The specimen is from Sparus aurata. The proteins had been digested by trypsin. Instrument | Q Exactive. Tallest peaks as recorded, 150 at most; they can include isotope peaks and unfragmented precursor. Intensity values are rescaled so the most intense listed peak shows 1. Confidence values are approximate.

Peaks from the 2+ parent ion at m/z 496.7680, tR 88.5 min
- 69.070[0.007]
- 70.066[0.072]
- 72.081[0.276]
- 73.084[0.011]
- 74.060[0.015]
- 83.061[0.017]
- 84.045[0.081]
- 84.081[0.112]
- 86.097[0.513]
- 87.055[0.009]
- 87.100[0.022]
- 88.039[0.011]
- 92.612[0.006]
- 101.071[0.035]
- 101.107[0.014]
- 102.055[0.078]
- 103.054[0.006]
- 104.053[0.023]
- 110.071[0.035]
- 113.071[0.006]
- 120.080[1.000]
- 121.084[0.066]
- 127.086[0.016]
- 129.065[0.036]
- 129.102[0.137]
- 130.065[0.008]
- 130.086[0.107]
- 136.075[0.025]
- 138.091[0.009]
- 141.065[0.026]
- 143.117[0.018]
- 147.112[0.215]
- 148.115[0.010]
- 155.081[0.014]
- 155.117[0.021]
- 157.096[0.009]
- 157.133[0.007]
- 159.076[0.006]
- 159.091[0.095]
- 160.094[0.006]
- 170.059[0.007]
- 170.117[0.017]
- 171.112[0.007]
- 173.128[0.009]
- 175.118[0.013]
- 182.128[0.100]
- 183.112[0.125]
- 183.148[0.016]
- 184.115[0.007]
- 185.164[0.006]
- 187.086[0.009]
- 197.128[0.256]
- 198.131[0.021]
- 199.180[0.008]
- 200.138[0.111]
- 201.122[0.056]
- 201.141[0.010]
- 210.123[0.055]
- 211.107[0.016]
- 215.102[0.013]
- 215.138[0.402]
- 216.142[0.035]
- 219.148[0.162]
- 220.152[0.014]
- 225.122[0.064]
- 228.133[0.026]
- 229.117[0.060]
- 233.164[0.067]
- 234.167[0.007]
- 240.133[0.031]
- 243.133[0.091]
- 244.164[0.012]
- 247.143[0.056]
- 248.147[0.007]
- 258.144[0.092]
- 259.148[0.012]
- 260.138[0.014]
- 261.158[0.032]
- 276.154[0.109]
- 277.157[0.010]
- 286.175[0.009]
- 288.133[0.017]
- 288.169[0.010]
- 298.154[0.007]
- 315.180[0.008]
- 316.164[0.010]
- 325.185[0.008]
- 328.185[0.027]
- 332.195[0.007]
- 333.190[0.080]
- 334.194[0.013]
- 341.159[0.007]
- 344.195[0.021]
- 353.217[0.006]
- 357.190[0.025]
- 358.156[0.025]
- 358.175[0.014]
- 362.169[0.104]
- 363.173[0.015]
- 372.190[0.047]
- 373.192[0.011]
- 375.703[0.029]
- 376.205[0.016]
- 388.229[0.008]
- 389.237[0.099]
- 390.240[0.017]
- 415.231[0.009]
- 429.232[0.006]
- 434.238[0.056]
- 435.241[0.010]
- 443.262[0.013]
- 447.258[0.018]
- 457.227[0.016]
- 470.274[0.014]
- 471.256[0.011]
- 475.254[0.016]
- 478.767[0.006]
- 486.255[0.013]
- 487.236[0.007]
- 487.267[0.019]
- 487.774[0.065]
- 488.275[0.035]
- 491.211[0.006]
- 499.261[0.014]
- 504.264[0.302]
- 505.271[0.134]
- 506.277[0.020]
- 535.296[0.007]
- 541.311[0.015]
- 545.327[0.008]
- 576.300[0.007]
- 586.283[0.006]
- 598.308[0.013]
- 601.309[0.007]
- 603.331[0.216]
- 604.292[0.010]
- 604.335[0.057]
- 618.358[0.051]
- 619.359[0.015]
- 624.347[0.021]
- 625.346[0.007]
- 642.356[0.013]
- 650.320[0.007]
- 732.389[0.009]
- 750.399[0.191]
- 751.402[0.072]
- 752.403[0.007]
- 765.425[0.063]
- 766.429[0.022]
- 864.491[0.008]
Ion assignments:
147.112,y1
276.154,y2
389.237,y3
504.264,y4
603.331,y5
750.399,y6
375.703,y6(2+)
243.133,b2
604.292,b5
129.102,y1-H2O
130.086,y1-NH3
258.144,y2-H2O
486.255,y4-H2O
487.236,y4-NH3
732.389,y6-H2O
225.122,b2-H2O
372.190,b3-H2O
471.256,b4-H2O
586.283,b5-H2O
102.055,a1
215.138,a2
576.300,a5
201.122,DL-CO internal
215.102,VD internal
219.148,FV-CO internal
229.117,DL internal
233.164,LF-CO internal
247.143,FV internal
261.158,LF internal
328.185,VDL internal
362.169,FVD internal
457.227,VDLE internal
475.254,LFVD internal
72.081,V immonium
84.045,E-H2O immonium
84.081,K-NH3 immonium
86.097,L/I immonium
88.039,D immonium
101.107,K immonium
120.080,F immonium
73.084,V immonium+i
87.100,L/I immonium+i
121.084,F immonium+i
148.115,y1+i
216.142,a2+i
220.152,FV-CO internal+i
234.167,LF-CO internal+i
248.147,FV internal+i
259.148,y2-H2O+i
277.157,y2+i
363.173,FVD internal+i
373.192,b3-H2O+i
376.205,y6(2+)+i
390.240,y3+i
604.335,y5+i
751.402,y6+i
752.403,y6+2i
Suggested sequence: ELFVDLEK - confident
Formula: C46H73N9O15 | Matched intensity: 69% | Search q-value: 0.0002 | Protein's organism: Sparus aurata | Precursor neutral mass: 991.521 Da | Residues whose order the peaks leave open: E1-L2
Looks chimeric with: QVFLATWK [z=2] - b2 228.133, y2 333.190, y3 434.238, y4 505.271, y5 618.358, y6 765.425, y7 864.491